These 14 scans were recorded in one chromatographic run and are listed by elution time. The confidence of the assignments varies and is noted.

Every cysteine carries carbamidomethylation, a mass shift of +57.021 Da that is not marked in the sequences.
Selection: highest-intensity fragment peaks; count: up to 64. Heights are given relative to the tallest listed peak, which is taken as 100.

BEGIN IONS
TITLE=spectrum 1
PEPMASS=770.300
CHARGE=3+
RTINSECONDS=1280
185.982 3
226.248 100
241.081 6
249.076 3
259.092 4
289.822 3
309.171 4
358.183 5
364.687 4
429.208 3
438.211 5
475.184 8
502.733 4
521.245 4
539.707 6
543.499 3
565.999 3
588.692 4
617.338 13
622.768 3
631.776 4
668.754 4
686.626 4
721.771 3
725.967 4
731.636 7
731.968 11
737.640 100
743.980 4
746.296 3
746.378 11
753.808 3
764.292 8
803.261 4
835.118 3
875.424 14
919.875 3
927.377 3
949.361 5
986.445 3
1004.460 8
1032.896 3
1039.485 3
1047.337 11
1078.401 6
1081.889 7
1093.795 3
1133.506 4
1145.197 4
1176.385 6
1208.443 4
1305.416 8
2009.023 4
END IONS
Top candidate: SNRYS(+79.97)DEDEEEEEGGRAEK (confidence 99%)
Precursor neutral mass: 2307.878 Da
Order not shown by the fragments: S1-R3, S5-D6, E7-D8, G14-E18
Interpreted peaks: 241.081 int(EE-H2O) | 259.092 int(EE) | 309.171 y6(2+) | 358.183 b3 | 364.687 y7-H2O(2+) | 429.208 y8-H2O(2+) | 438.211 y8(2+) | 475.184 b8-H3PO4(2+) | 502.733 y9(2+) | 521.245 b4 | 539.707 b9-H3PO4(2+) | 588.692 b9(2+) | 617.338 y6 | 622.768 y11-H2O(2+) | 631.776 y11(2+) | 668.754 b11-H3PO4(2+) | 737.640 precursor-H3PO4(3+) | 746.378 y7 | 753.808 y13(2+) | 764.292 precursor-H2O(3+) | 803.261 b6 | 875.424 y8 | 927.377 y16-H3PO4(2+) | 949.361 b8-H3PO4 | 986.445 y9-H2O | 1004.460 y9 | 1032.896 b18-H3PO4(2+) | 1047.337 b8 | 1078.401 b9-H3PO4 | 1081.889 b18(2+) | 1133.506 y10 | 1176.385 b9 | 1305.416 b10

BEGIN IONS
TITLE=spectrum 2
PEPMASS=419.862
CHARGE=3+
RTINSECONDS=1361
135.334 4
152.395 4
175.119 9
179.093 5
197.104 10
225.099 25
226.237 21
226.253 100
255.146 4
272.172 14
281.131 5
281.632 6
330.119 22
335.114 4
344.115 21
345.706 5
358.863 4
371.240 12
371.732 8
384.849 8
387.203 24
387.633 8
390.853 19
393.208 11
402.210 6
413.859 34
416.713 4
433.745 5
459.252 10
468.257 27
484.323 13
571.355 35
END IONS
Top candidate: SHS(+79.97)TGHSLVPR (confidence 90%); alternatively SHST(+79.97)GHSLVPR (confidence 5%)
The fragments leave the site open.
Precursor neutral mass: 1256.564 Da
Order not shown by the fragments: T4-H6
Interpreted peaks (first sequence): 175.119 y1 | 197.104 a2 | 225.099 b2 | 255.146 y2-NH3 | 272.172 y2 | 335.114 b6-H2O(2+) | 344.115 b6(2+) | 345.706 y6-H2O(2+) | 371.240 y3 | 387.203 precursor-H3PO4(3+) | 387.633 b7(2+) | 390.853 y10(3+) | 413.859 precursor-H2O(3+) | 433.745 y8(2+) | 468.257 y9-H3PO4(2+) | 484.323 y4 | 571.355 y5

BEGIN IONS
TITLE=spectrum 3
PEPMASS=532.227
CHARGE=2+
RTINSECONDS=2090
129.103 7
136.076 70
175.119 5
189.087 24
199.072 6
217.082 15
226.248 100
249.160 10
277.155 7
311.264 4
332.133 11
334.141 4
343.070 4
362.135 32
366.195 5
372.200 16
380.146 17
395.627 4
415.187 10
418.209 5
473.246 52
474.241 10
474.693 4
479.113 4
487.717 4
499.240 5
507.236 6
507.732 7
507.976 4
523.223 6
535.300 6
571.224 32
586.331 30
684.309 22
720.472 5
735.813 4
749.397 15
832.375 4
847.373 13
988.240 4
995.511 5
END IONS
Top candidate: DTYLTAS(+79.97)GR (confidence 98%)
Precursor neutral mass: 1062.439 Da
Order not shown by the fragments: D1-T2, T5-G8
Interpreted peaks: 136.076 imm. Y | 175.119 y1 | 189.087 a2 | 199.072 b2-H2O | 217.082 b2 | 249.160 int(YL-CO) | 277.155 int(YL) | 334.141 y6-NH3(2+) | 362.135 b3-H2O | 372.200 y4-H3PO4 | 380.146 b3 | 415.187 y7-H2O(2+) | 473.246 y5-H3PO4 | 523.223 precursor-H2O(2+) | 571.224 y5 | 586.331 y6-H3PO4 | 684.309 y6 | 749.397 y7-H3PO4 | 847.373 y7

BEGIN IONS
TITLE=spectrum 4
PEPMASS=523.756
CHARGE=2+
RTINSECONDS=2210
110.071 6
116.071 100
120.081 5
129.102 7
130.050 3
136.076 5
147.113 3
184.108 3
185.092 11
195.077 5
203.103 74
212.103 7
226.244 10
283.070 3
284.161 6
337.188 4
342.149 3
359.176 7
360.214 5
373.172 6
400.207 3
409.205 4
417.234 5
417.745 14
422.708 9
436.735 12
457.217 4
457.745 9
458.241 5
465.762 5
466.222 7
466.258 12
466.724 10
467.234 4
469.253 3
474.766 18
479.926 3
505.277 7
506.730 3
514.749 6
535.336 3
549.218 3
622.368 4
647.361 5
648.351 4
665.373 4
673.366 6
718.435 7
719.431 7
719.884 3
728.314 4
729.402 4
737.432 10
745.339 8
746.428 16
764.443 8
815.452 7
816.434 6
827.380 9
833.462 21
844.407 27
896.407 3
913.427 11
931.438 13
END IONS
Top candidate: NPT(+79.97)RPVVSP (confidence 99%)
Precursor neutral mass: 1045.497 Da
Order not shown by the fragments: N1-P2, T3-R4, P5-V6
Interpreted peaks: 116.071 y1 | 184.108 a2 | 185.092 y2-H2O | 195.077 b2-NH3 | 203.103 y2 | 212.103 b2 | 284.161 y3-H2O | 373.172 b6(2+) | 409.205 y7-H2O(2+) | 417.234 b8-H3PO4(2+) | 417.745 y8-H3PO4(2+) | 422.708 b7(2+) | 457.217 b8-H2O(2+) | 466.222 b8(2+) | 474.766 precursor-H3PO4(2+) | 514.749 precursor-H2O(2+) | 549.218 b4 | 647.361 b6-H3PO4 | 728.314 b6-NH3 | 737.432 y7-H3PO4 | 745.339 b6 | 746.428 b7-H3PO4 | 827.380 b7-NH3 | 833.462 b8-H3PO4 | 844.407 b7 | 913.427 b8-H2O | 931.438 b8

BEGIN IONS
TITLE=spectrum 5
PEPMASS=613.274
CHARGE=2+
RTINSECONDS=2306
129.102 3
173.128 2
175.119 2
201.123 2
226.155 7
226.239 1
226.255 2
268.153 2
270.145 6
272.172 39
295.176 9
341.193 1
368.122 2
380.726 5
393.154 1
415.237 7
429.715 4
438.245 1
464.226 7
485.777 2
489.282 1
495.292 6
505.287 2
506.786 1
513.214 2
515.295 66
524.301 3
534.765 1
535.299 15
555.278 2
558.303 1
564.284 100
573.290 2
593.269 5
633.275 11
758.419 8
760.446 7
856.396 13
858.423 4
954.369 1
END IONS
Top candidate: SLS(+79.97)PKPPS(+79.97)PR (confidence 99%)
Precursor neutral mass: 1224.533 Da
Order not shown by the fragments: S1-L2, P4-K5, P6-S8
Interpreted peaks: 173.128 a2 | 175.119 y1 | 201.123 b2 | 226.155 int(PK) | 268.153 y5-H3PO4(2+) | 270.145 b3-H3PO4 | 272.172 y2 | 341.193 y3-H3PO4 | 368.122 b3 | 380.726 y7-H3PO4(2+) | 393.154 int(S(+79.97)PK) | 429.715 y7(2+) | 438.245 y4-H3PO4 | 464.226 y8-H3PO4(2+) | 495.292 b5-H3PO4 | 513.214 y8(2+) | 535.299 y5-H3PO4 | 564.284 precursor-H3PO4(2+) | 593.269 b5 | 633.275 y5 | 760.446 y7-H3PO4 | 856.396 b8-H3PO4 | 858.423 y7 | 954.369 b8

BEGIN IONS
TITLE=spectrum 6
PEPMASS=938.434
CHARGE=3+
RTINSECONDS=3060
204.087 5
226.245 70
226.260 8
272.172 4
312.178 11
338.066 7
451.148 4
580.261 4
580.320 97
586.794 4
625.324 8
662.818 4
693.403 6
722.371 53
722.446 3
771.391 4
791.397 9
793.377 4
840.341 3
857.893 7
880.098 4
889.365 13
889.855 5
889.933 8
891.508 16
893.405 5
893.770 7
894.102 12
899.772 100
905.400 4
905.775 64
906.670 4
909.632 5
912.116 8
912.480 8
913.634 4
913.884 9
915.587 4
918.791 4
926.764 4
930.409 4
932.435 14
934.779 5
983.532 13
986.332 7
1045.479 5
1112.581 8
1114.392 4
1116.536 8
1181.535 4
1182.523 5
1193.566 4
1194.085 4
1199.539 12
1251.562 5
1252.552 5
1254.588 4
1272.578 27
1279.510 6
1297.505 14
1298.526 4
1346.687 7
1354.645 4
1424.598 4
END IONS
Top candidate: IRDQQEATSSSS(+79.97)PPHEASSLLAEHR (confidence 70%); alternatively IRDQQEATSSS(+79.97)SPPHEASSLLAEHR (confidence 15%)
The fragments leave the site open.
Precursor neutral mass: 2812.280 Da
Interpreted peaks (first sequence): 312.178 y2 | 625.324 y11(2+) | 722.371 y13(2+) | 905.775 precursor-H3PO4(3+) | 912.480 y8 | 932.435 precursor-H2O(3+) | 983.532 y9 | 1112.581 y10 | 1116.536 b10 | 1251.562 b23(2+) | 1272.578 y23(2+) | 1346.687 y12

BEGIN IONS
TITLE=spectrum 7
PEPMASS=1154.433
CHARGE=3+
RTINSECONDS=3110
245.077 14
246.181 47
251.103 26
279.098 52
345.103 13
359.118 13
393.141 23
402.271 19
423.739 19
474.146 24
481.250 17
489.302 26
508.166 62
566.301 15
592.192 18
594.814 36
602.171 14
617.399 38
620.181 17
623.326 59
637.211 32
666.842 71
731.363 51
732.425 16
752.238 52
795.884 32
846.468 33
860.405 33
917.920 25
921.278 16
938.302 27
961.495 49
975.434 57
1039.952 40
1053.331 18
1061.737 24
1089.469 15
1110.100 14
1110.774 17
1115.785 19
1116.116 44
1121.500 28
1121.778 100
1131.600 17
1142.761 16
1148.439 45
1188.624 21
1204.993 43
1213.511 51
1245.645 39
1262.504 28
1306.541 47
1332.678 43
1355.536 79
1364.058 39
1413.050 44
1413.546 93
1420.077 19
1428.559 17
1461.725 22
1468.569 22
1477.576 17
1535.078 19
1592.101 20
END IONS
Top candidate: YDNDEDGEDS(+79.97)YEDDEEESGGGIDNDKSGVVK (confidence 98%)
Precursor neutral mass: 3460.277 Da
Order not shown by the fragments: Y1-D2, G7-E8, S10-Y11, G21-I22, G28-V29, V30-K31
Interpreted peaks: 245.077 int(DE) | 246.181 y2 | 251.103 a2 | 279.098 b2 | 345.103 int(DND) | 359.118 int(NDE) | 393.141 b3 | 402.271 y4 | 423.739 y8(2+) | 474.146 int(DNDE) | 481.250 y9(2+) | 489.302 y5 | 508.166 b4 | 566.301 y11(2+) | 594.814 y12(2+) | 617.399 y6 | 620.181 b5-NH3 | 623.326 y13(2+) | 637.211 b5 | 666.842 y14(2+) | 731.363 y15(2+) | 732.425 y7 | 752.238 b6 | 795.884 y16(2+) | 846.468 y8 | 860.405 y17(2+) | 917.920 y18(2+) | 921.278 b8-NH3 | 938.302 b8 | 961.495 y9 | 975.434 y19(2+) | 1039.952 y20(2+) | 1053.331 b9 | 1061.737 y29(3+) | 1121.778 precursor-H3PO4(3+) | 1131.600 y11 | 1148.439 precursor-H2O(3+) | 1188.624 y12 | 1204.993 y22(2+) | 1213.511 y23-H3PO4(2+) | 1245.645 y13 | 1262.504 y23(2+) | 1306.541 y25-H3PO4(2+) | 1332.678 y14 | 1355.536 y25(2+) | 1364.058 y26-H3PO4(2+) | 1413.050 y26(2+) | 1413.546 y26(2+) isotope | 1461.725 y15 | 1468.569 y27-H2O(2+) | 1477.576 y27(2+) | 1535.078 y28(2+) | 1592.101 y29(2+)

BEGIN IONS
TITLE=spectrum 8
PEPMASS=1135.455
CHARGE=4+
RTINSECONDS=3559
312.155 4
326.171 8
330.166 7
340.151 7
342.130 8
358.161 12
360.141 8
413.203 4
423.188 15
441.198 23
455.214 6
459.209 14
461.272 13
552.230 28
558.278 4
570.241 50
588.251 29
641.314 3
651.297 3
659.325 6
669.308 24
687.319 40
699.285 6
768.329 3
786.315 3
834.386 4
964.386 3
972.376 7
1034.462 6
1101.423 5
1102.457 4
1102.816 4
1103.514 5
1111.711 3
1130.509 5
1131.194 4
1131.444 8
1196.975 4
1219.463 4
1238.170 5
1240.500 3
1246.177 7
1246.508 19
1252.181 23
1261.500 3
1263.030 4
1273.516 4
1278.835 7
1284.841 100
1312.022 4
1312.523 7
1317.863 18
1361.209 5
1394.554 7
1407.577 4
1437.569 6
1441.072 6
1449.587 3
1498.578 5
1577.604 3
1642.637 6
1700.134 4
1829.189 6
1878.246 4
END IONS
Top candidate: EVETEVPVEEDESADEETETTS(+79.97)TEEEKEEDAEEEDGEKK (confidence 40%); alternatively EVETEVPVEEDESADEETETTST(+79.97)EEEKEEDAEEEDGEKK (confidence 15%); alternatively EVETEVPVEEDESADEETETT(+79.97)STEEEKEEDAEEEDGEKK (confidence 15%); alternatively EVETEVPVEEDESADEETET(+79.97)TSTEEEKEEDAEEEDGEKK (confidence 15%)
The fragments leave the site open.
Precursor neutral mass: 4537.791 Da
Interpreted peaks (first sequence): 326.171 int(EVP) | 330.166 a3 | 340.151 b3-H2O | 342.130 int(ETE-H2O) | 358.161 b3 | 360.141 int(ETE) | 441.198 b4-H2O | 455.214 int(PVEE) | 459.209 b4 | 461.272 y4 | 570.241 b5-H2O | 588.251 b5 | 659.325 a6 | 669.308 b6-H2O | 687.319 b6 | 699.285 int(PVEEDE) | 834.386 y7 | 1034.462 y9 | 1131.194 precursor-NH3(4+) | 1131.444 precursor-NH3(4+) isotope | 1196.975 y20(2+) | 1219.463 y31(3+) | 1261.500 y21(2+) | 1263.030 y22-H3PO4(2+) | 1284.841 y33(3+) | 1312.022 y22(2+) | 1312.523 y22(2+) isotope | 1317.863 y34(3+) | 1394.554 y36(3+) | 1407.577 y12 | 1437.569 y37(3+) | 1441.072 y24(2+) | 1449.587 y25-H3PO4(2+) | 1498.578 y25(2+) | 1577.604 y27(2+)

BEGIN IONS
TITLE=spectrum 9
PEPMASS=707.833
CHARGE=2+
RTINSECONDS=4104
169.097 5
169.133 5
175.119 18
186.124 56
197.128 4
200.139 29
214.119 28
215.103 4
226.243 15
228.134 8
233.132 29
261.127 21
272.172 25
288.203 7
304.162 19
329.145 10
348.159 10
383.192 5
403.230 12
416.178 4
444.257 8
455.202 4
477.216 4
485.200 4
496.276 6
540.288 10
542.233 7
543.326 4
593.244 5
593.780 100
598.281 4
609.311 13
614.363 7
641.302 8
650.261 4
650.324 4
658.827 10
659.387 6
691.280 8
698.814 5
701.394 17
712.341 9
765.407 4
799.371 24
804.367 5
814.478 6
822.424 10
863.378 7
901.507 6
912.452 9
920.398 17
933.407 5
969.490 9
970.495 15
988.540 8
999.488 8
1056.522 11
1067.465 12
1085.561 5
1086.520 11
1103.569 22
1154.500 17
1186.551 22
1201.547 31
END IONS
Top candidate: NVDSSLSAVSS(+79.97)LR (confidence 90%); alternatively NVDSSLSAVS(+79.97)SLR (confidence 10%)
The fragments leave the site open.
Precursor neutral mass: 1413.651 Da
Order not shown by the fragments: N1-V2
Interpreted peaks (first sequence): 175.119 y1 | 186.124 a2 | 214.119 b2 | 215.103 int(VD) | 288.203 y2 | 329.145 b3 | 348.159 y6-NH3(2+) | 416.178 b4 | 444.257 y4-H3PO4 | 455.202 y3 | 485.200 b5-H2O | 542.233 y4 | 543.326 y5-H3PO4 | 598.281 b6-H2O | 614.363 y6-H3PO4 | 641.302 y5 | 701.394 y7-H3PO4 | 712.341 y6 | 799.371 y7 | 814.478 y8-H3PO4 | 901.507 y9-H3PO4 | 912.452 y8 | 988.540 y10-H3PO4 | 999.488 y9 | 1086.520 y10 | 1103.569 y11-H3PO4 | 1201.547 y11

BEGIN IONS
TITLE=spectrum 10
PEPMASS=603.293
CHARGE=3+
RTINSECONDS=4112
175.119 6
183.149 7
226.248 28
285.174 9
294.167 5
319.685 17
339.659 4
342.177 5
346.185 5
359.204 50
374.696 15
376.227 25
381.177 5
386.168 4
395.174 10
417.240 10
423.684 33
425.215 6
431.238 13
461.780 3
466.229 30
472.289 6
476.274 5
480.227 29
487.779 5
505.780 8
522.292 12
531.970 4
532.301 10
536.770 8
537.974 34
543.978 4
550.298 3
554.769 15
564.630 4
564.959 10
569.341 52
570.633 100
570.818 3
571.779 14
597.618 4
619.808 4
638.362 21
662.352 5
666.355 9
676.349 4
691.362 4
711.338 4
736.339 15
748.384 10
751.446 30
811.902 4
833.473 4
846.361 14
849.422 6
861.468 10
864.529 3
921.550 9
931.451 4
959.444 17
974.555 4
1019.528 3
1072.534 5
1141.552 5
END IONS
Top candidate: HRLS(+79.97)SQGLLS(+79.97)PIPSR (confidence 65%); alternatively HRLSS(+79.97)QGLLS(+79.97)PIPSR (confidence 35%)
The fragments leave the site open.
Precursor neutral mass: 1806.857 Da
Interpreted peaks (first sequence): 175.119 y1 | 285.174 y5(2+) | 294.167 b2 | 319.685 y6-H3PO4(2+) | 342.177 y3-NH3 | 346.185 b6-H3PO4(2+) | 359.204 y3 | 374.696 b7-H3PO4(2+) | 376.227 y7-H3PO4(2+) | 386.168 b6-H2O(2+) | 395.174 b6(2+) | 423.684 b7(2+) | 425.215 y7(2+) | 431.238 b8-H3PO4(2+) | 472.289 y4 | 476.274 b4-H3PO4 | 480.227 b8(2+) | 487.779 b9-H3PO4(2+) | 536.770 b9(2+) | 569.341 y5 | 570.633 precursor-H3PO4(3+) | 597.618 precursor-NH3(3+) | 619.808 b11-H3PO4(2+) | 638.362 y6-H3PO4 | 676.349 b12-H3PO4(2+) | 691.362 b6-H3PO4 | 736.339 y6 | 748.384 b7-H3PO4 | 751.446 y7-H3PO4 | 846.361 b7 | 849.422 y7 | 861.468 b8-H3PO4 | 864.529 y8-H3PO4 | 921.550 y9-H3PO4 | 931.451 a8 | 959.444 b8 | 974.555 b9-H3PO4 | 1019.528 y9 | 1072.534 b9 | 1141.552 b10-H3PO4

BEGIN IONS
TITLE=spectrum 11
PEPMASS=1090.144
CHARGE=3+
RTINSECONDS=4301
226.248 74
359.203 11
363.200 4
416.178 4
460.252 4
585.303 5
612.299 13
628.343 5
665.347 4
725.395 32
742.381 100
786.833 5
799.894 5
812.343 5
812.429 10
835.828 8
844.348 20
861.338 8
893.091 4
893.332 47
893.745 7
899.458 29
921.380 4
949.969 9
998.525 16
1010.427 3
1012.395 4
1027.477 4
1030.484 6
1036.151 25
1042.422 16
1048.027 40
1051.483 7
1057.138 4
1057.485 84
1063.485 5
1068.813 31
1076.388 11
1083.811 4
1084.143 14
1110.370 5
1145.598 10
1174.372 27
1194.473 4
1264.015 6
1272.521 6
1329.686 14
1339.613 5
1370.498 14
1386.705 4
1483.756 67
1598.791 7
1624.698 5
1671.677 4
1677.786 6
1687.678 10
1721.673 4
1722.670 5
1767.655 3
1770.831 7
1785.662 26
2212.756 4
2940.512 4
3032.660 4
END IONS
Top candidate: (+42.01)-M(+15.99)ES(+79.97)ADSGRSDPVKGDDPGPSFVSSPPATPSR (confidence 50%); alternatively (+42.01)-M(+15.99)ESADS(+79.97)GRSDPVKGDDPGPSFVSSPPATPSR (confidence 35%); alternatively (+42.01)-M(+15.99)ESADSGRS(+79.97)DPVKGDDPGPSFVSSPPATPSR (confidence 10%)
The fragments leave the site open.
Precursor neutral mass: 3267.410 Da
Interpreted peaks (first sequence): 359.203 y3 | 363.200 y7(2+) | 416.178 int(KGDD) | 460.252 y4 | 585.303 int(PGPSFV) | 612.299 int(PVKGDD) | 628.343 y6 | 665.347 y13(2+) | 725.395 y7 | 742.381 y15(2+) | 786.833 b15-H3PO4(2+) | 799.894 y16(2+) | 812.429 y8 | 835.828 b15(2+) | 844.348 b16-H3PO4(2+) | 893.332 b16(2+) | 899.458 y9 | 921.380 b18-H3PO4(2+) | 949.969 y19(2+) | 998.525 y10 | 1048.027 y21(2+) | 1057.485 precursor-H3PO4(3+) | 1068.813 precursor-CH4SO(3+) | 1076.388 b10-H3PO4 | 1084.143 precursor-H2O(3+) | 1110.370 b10-CH4SO | 1145.598 y11 | 1174.372 b10 | 1264.015 b24-NH3(2+) | 1272.521 b24(2+) | 1329.686 y13 | 1370.498 b12 | 1386.705 y14 | 1483.756 y15 | 1598.791 y16 | 1687.678 b16-H3PO4 | 1721.673 b16-CH4SO | 1722.670 b16-CH4SO isotope | 1767.655 b16-H2O | 1770.831 y18 | 1785.662 b16

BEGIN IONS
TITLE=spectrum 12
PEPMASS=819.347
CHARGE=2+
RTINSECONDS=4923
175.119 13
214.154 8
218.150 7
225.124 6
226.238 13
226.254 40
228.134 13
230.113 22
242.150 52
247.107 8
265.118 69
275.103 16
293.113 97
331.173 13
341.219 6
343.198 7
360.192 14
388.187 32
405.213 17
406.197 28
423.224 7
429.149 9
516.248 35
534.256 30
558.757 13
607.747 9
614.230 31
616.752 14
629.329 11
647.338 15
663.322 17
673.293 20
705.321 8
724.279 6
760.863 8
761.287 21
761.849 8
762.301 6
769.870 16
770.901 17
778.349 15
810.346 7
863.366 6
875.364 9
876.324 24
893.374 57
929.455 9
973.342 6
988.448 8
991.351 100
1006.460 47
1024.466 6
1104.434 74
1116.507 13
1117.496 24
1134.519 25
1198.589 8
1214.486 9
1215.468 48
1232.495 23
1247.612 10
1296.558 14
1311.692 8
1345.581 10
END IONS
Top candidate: EYIQIDDFGQSS(+79.97)R (confidence 65%); alternatively EYIQIDDFGQS(+79.97)SR (confidence 35%)
The fragments leave the site open.
Precursor neutral mass: 1636.679 Da
Interpreted peaks (first sequence): 175.119 y1 | 214.154 int(IQ-CO) | 242.150 int(IQ) | 265.118 a2 | 275.103 b2-H2O | 293.113 b2 | 331.173 y3-H3PO4 | 388.187 b3-H2O | 405.213 int(YIQ) | 406.197 b3 | 429.149 y3 | 516.248 b4-H2O | 534.256 b4 | 607.747 y10-H2O(2+) | 614.230 y5 | 616.752 y10(2+) | 629.329 b5-H2O | 647.338 b5 | 663.322 y6-H3PO4 | 673.293 y11(2+) | 778.349 y7-H3PO4 | 810.346 precursor-H2O(2+) | 876.324 y7 | 893.374 y8-H3PO4 | 973.342 y8-H2O | 991.351 y8 | 1006.460 b8-H2O | 1024.466 b8 | 1104.434 y9 | 1134.519 y10-H3PO4 | 1214.486 y10-H2O | 1215.468 y10-NH3 | 1232.495 y10 | 1247.612 y11-H3PO4 | 1345.581 y11

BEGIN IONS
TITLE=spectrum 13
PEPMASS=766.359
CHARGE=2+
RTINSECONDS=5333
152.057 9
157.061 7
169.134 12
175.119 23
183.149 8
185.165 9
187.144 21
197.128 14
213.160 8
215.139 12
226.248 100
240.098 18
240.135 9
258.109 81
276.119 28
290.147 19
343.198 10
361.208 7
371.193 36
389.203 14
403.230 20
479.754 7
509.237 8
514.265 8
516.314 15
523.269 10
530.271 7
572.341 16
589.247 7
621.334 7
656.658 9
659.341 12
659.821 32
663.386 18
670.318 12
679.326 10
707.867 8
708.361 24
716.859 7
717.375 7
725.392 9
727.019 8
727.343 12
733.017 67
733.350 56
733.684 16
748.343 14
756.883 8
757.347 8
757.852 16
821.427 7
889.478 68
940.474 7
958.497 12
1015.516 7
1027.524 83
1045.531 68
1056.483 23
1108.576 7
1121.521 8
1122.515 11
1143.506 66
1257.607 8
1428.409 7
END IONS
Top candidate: SSTISS(+79.97)PEFIIDR (confidence 99%)
Precursor neutral mass: 1530.703 Da
Order not shown by the fragments: P7-E8
Interpreted peaks: 157.061 b2-H2O | 175.119 y1 | 187.144 int(TI-CO) | 197.128 int(TI-H2O) | 215.139 int(TI) | 258.109 b3-H2O | 276.119 b3 | 290.147 y2 | 361.208 a4 | 371.193 b4-H2O | 389.203 b4 | 403.230 y3 | 479.754 y8-H3PO4(2+) | 516.314 y4 | 523.269 y9-H3PO4(2+) | 663.386 y5 | 670.318 y11-H2O(2+) | 679.326 y11(2+) | 717.375 precursor-H3PO4(2+) | 757.347 precursor-H2O(2+) | 889.478 y7 | 958.497 y8-H3PO4 | 1045.531 y9-H3PO4 | 1056.483 y8 | 1143.506 y9

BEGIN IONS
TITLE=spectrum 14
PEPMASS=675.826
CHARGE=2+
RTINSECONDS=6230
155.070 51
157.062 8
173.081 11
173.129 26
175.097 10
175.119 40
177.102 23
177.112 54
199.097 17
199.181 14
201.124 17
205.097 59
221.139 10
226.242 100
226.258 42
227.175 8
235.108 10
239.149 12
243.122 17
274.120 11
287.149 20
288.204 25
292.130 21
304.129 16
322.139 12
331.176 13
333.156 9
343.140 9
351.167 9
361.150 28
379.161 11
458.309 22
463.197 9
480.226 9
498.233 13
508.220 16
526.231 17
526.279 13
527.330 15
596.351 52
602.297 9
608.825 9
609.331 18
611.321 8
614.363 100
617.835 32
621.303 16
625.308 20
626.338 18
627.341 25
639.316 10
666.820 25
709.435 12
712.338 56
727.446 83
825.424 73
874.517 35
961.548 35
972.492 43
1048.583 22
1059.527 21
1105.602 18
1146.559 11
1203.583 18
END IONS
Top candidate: FGSSFLSS(+79.97)GLIR (confidence 99%)
Precursor neutral mass: 1349.637 Da
Order not shown by the fragments: G9-L10
Interpreted peaks: 173.129 int(LS-CO) | 175.119 y1 | 177.102 a2 | 199.181 int(LI-CO) | 201.124 int(LS) | 205.097 b2 | 227.175 int(LI) | 235.108 int(SF) | 274.120 b3-H2O | 288.204 y2 | 292.130 b3 | 304.129 int(SSF-H2O) | 322.139 int(SSF) | 351.167 a4 | 361.150 b4-H2O | 379.161 b4 | 458.309 y4 | 498.233 a5 | 508.220 b5-H2O | 526.231 b5 | 527.330 y5-H3PO4 | 602.297 y11(2+) | 611.321 a6 | 614.363 y6-H3PO4 | 621.303 b6-H2O | 625.308 y5 | 639.316 b6 | 666.820 precursor-H2O(2+) | 712.338 y6 | 727.446 y7-H3PO4 | 825.424 y7 | 874.517 y8-H3PO4 | 961.548 y9-H3PO4 | 972.492 y8 | 1048.583 y10-H3PO4 | 1059.527 y9 | 1105.602 y11-H3PO4 | 1146.559 y10 | 1203.583 y11

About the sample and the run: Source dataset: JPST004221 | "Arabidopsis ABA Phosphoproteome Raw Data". In terms of species, the sample is from Arabidopsis thaliana. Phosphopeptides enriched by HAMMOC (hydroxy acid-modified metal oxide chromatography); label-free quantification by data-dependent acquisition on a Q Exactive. Conditions of this sample: strain: Col-0; genotype: wild type; material: root; treatment: abscisic acid (ABA); dose: 50 µM; time: 0 min; extract: phosphopeptide enrichment (HAMMOC). The peptides result from digestion with trypsin. Spectra were acquired by HCD fragmentation; the instrument was Q Exactive.